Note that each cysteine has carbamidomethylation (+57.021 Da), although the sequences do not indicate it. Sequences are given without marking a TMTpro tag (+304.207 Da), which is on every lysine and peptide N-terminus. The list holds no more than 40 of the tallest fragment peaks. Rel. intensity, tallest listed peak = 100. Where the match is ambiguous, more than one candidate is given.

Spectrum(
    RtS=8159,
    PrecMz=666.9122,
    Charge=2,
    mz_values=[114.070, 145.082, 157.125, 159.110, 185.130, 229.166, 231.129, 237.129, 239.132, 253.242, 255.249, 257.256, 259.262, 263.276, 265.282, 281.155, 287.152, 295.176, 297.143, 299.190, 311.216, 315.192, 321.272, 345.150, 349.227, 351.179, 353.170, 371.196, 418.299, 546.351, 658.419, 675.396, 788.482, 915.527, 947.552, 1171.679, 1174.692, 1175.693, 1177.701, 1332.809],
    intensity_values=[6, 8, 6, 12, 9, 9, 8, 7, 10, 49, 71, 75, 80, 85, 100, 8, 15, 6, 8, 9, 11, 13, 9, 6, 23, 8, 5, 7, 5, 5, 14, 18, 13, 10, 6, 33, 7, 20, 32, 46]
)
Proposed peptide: LQELASVLR, 90%
Mods: only the fixed ones
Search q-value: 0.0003
Precursor neutral mass: 1331.810 Da
Stretches of unproven order: A5-R9
Marked peaks: y6 658.419, y8 915.527, b1 418.299, b2 546.351, b3 675.396, b4 788.482, precursor 1332.809

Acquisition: Species: Cricetulus griseus. The proteins underwent trypsin digestion. Measured on timsTOF Pro.